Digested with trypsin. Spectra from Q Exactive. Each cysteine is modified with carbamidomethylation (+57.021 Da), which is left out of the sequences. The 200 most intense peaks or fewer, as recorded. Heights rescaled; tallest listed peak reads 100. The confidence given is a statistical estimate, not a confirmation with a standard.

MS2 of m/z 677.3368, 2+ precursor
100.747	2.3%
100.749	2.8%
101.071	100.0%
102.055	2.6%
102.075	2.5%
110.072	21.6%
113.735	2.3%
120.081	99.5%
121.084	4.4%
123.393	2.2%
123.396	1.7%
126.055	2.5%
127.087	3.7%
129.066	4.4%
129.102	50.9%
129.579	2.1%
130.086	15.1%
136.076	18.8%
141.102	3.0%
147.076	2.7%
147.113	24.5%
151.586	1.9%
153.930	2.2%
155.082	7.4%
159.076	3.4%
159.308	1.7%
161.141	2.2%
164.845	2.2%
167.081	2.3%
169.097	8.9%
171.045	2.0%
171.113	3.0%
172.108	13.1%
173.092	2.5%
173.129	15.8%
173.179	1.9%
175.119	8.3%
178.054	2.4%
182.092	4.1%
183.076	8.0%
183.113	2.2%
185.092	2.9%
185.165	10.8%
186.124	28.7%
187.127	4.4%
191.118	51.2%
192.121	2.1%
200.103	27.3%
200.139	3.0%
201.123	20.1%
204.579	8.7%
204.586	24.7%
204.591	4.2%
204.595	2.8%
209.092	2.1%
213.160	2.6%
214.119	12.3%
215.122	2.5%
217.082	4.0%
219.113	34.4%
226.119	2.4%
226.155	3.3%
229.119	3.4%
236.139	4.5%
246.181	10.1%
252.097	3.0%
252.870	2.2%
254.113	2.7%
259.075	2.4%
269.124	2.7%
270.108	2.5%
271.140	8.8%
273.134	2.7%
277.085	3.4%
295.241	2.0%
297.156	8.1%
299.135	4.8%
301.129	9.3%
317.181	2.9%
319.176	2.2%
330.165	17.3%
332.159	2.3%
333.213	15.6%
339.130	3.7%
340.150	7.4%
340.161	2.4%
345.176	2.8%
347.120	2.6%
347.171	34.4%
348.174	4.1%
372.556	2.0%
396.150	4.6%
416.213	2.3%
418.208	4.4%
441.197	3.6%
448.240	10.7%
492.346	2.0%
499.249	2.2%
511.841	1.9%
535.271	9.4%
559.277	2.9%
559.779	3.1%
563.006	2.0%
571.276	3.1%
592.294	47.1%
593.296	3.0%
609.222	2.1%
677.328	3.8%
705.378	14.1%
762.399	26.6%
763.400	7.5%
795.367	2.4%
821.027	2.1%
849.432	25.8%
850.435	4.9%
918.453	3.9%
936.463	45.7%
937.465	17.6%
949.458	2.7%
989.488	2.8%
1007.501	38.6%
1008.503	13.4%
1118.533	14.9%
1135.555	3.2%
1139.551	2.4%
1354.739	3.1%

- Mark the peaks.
  y1 at 147.113, y2 at 246.181, y3 at 333.213, y4 at 448.240, y5 at 535.271, y6 at 592.294, y7 at 705.378, y8 at 762.399, y9 at 849.432, y10 at 936.463, y11 at 1007.501, y12 at 1135.555, b2 at 219.113, b3 at 347.171, b4 at 418.208, y1-H2O at 129.102, y1-NH3 at 130.086, y9-H2O²⁺ at 416.213, y10-H2O at 918.453, y11-H2O at 989.488, y12-NH3 at 1118.533, y12-H2O²⁺ at 559.277, a2 at 191.118, a3 at 319.176, int. AS at 159.076, int. GI at 171.113, int. AQ-CO at 172.108, int. AQ at 200.103, int. AQA at 271.140, int. SSGI at 345.176, int. GSDS at 347.120, immonium Q at 101.071, immonium F at 120.081, immonium Q+i at 102.075, immonium F+i at 121.084, a2+i at 192.121, b3+i at 348.174, y12-H2O²⁺+i at 559.779, y6+i at 593.296, y8+i at 763.400, y9+i at 850.435, y10+i at 937.465, y11+i at 1008.503

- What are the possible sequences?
  FAQASSGIGSDSVK, 0.99